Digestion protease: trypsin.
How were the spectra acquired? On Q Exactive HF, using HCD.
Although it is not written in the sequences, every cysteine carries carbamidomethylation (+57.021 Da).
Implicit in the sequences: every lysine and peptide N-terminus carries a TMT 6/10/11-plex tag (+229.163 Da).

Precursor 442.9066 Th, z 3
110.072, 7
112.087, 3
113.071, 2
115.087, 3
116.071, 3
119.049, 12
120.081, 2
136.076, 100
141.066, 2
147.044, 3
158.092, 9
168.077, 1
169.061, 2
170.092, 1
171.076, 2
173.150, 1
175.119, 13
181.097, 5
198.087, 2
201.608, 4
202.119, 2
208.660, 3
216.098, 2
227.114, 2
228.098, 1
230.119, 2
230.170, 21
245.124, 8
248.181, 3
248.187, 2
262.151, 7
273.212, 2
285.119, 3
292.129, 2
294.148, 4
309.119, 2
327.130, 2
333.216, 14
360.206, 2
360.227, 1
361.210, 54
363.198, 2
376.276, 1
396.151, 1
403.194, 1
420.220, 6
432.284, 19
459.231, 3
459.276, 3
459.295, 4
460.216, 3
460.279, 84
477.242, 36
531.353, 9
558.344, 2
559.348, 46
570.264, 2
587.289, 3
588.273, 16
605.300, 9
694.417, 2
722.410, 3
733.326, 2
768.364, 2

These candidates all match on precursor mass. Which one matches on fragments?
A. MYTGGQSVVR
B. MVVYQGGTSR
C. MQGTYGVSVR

(B)
Matched b and y ions per candidate: 3 for A, 11 for B and 3 for C.

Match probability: 99%
Marked peaks:
y1	175.119
y2	262.151
y3	363.198
y4	420.220
y5	477.242
y6	605.300
y7	768.364
b1	361.210
b2	460.279
b3	559.348
b4	722.410
y1-NH3	158.092
y2-NH3	245.124
y4-NH3	403.194
y4-H2O 2+	201.608
y5-H2O	459.231
y5-NH3	460.216
y5-H2O 2+	230.119
y6-H2O	587.289
y6-NH3	588.273
y6-H2O 2+	294.148
a1	333.216
a2	432.284
a3	531.353
a4	694.417
internal GGT-H2O	198.087
internal GGT	216.098
internal YQ	292.129
imm(R-NH3)	112.087
imm(Y)	136.076
cleaved tag	230.170